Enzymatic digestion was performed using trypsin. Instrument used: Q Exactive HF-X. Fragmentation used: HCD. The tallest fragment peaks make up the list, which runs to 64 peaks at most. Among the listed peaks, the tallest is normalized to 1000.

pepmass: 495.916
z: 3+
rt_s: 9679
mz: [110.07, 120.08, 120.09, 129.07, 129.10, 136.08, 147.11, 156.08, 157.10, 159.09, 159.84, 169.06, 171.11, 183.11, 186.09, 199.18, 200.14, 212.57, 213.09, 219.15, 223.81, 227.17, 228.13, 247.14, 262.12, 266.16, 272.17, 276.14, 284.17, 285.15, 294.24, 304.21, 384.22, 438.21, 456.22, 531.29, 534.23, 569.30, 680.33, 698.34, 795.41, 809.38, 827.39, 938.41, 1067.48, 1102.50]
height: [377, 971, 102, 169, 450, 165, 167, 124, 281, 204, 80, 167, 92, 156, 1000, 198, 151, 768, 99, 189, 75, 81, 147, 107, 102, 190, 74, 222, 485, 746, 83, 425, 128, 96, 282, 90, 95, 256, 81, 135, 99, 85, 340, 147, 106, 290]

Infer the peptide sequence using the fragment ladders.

The precursor at m/z 495.916, charge 3+, has a neutral mass of 1484.726 Da.

y ions read from the C-terminal end; the starting point is water plus a proton (19.018):
y1 147.11: +128.09 = K
y2 284.17: +137.06 = H
y4 456.22: +172.05 = a gap (could be D + G, in either order)
y5 569.30: +113.08 = L/I
y6 698.34: +129.04 = E
y7 827.39: +129.05 = E
y9 1102.50: +275.11 = a gap (could be F + Q, or M(+15.99) + Q, in either order)
What is left from the last y ion to MH+: 383.23 = a stretch that the mass alone does not identify

b-ion ladder, read starting at the N-terminus, from a single proton (1.007):
b? 157.10: +156.09 = a gap (could be R, or G + V, in either order)
b? 285.15: +128.05 = Q
b? 384.22: +99.07 = V
b? 531.29: +147.07 = F

Across the two ladders, b 531.29 to the complement of y 827.39: 128.06 = Q

What the steps support is <156.09>QVFQEEL<172.05>HK; they leave the rest open. L = Leu or Ile.

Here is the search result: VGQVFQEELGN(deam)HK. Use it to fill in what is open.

156.09 = VG (calculated 156.090)
172.05 = GN(deam) (calculated 172.048)
Calculated mass 1484.726 Da; observed 1484.726 Da.

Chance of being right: 0.98
Matched peaks:
147.11 y1
284.17 y2
456.22 y4
569.30 y5
698.34 y6
827.39 y7
1102.50 y9
157.10 b2
285.15 b3
384.22 b4
531.29 b5
266.16 y2-H2O
438.21 y4-H2O
680.33 y6-H2O
809.38 y7-H2O
938.41 y8-NH3
129.10 a2
186.09 int GQ
200.14 int QV-CO
219.15 int VF-CO
228.13 int QV
247.14 int VF
276.14 int FQ
110.07 immonium H
120.08 immonium F